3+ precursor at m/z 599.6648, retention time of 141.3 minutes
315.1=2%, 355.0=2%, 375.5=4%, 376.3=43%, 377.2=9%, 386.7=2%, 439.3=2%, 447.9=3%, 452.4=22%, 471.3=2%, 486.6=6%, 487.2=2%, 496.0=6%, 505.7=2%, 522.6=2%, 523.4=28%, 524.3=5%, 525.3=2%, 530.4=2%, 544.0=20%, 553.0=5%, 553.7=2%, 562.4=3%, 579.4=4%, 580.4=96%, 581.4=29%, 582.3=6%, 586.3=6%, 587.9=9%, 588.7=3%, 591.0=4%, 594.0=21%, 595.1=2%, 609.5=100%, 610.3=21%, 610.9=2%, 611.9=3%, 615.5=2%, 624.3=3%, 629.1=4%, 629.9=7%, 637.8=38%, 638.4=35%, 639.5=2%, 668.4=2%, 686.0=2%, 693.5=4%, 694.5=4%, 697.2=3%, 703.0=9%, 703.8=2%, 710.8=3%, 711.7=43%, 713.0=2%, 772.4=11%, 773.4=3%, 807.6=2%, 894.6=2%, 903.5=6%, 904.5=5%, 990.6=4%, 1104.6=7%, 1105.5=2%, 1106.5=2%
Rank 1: (tmt)-VAADWMSNLGFK(tmt)
Match confidence: near certain
Calculated monoisotopic mass: 1795.9697 Da; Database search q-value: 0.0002; From protein: Formin-like protein 1 (FMNL1, O95466)
Interpreted peaks: y1 376.3 | y1 13C 377.2 | y6(2+) 447.9 | b6(2+) 452.4 | b3 471.3 | b7(2+) 496.0 | y2 523.4 | y2 13C 524.3 | b8-H2O(2+) 544.0 | b8(2+) 553.0 | y3-H2O 562.4 | y3 580.4 | y3 13C 581.4 | b4 586.3 | parent-H2O(3+) 594.0 | b9(2+) 609.5 | b10(2+) 637.8 | y4 693.5 | b11(2+) 711.7 | b5 772.4 | b5 13C 773.4 | y5 807.6 | y6 894.6 | b6 903.5 | b7 990.6 | b8 1104.6 | b8 13C 1105.5

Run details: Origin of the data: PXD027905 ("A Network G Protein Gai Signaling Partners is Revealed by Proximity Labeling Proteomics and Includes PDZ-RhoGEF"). Biological source: Homo sapiens. Protein cleavage by trypsin. MS/MS on Orbitrap Fusion, fragmentation by CID. Low-resolution MS/MS; allow 0.5 m/z on fragment masses.